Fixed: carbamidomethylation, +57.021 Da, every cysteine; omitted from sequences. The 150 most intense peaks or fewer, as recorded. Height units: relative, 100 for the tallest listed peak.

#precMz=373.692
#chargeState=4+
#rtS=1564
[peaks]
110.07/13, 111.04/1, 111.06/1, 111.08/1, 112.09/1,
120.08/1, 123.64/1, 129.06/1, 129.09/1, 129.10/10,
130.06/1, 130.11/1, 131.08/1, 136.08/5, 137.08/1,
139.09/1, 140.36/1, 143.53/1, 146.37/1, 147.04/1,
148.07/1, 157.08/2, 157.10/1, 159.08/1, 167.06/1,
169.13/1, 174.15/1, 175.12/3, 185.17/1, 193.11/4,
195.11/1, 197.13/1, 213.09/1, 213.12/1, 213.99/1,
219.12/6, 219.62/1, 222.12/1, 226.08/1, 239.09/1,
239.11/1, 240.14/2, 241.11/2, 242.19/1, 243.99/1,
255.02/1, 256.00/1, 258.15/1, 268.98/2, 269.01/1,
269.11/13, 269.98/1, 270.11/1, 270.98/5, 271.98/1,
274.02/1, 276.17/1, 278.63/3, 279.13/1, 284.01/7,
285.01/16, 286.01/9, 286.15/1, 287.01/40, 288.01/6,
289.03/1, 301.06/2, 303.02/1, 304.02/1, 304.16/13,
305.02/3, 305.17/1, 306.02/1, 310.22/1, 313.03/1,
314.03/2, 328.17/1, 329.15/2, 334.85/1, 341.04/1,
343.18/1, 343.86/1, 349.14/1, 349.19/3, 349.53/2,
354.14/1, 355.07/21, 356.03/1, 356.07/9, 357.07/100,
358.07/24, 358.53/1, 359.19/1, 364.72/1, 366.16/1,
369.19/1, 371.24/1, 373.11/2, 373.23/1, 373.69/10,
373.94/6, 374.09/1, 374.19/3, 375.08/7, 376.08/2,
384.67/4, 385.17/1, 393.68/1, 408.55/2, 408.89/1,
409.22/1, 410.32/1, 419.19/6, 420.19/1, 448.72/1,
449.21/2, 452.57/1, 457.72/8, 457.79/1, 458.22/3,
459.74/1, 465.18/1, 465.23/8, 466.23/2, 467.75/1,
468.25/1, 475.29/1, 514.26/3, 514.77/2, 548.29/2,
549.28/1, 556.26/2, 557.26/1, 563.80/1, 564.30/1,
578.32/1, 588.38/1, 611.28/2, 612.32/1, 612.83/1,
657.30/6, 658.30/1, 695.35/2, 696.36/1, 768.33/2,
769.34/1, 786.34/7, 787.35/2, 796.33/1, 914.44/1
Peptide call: HMPVLKETHDER, probability 0.99
Elemental formula: C63H102N20O20S
Theoretical neutral mass: 1490.7300 Da
Matched intensity: 31%
Protein match: N-chimaerin (CHN1, P15882)
Species: Homo sapiens
Precursor neutral mass: 1490.739 Da
Residues whose order the peaks leave open: H1-M2
Identified fragments:
110.07: H immonium
111.08: H immonium 13C
112.09: R-NH3 immonium
175.12: y1
241.11: a2
269.11: b2
270.11: b2 13C
278.63: y4^2+
279.13: y4^2+ 13C
286.15: y2-H2O
304.16: y2
305.17: y2 13C
310.22: internal PVL
328.17: internal MPV
329.15: y5^2+
343.18: y8^3+
354.14: internal THD
358.53: b9^3+
359.19: internal KET
366.16: b3
369.19: parent-H2O^4+
373.69: parent^4+
373.94: parent^4+ 13C
374.19: parent^4+ 13C2
384.67: y6-H2O^2+
385.17: y6-H2O^2+ 13C
393.68: y6^2+
408.55: y10^3+
408.89: y10^3+ 13C
409.22: b7-H2O^2+
419.19: y3
420.19: y3 13C
448.72: y7-H2O^2+
449.21: y7-NH3^2+
457.72: y7^2+
458.22: y7^2+ 13C
465.23: b4
466.23: b4 13C
514.26: y8^2+
514.77: y8^2+ 13C
556.26: y4
557.26: y4 13C
563.80: y9^2+
564.30: y9^2+ 13C
578.32: b5
612.32: y10^2+
657.30: y5
658.30: y5 13C
768.33: y6-H2O
769.34: y6-H2O 13C
786.34: y6
787.35: y6 13C
914.44: y7

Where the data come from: The sample analysed here came from Homo sapiens. Digested with trypsin. Fragmented by HCD.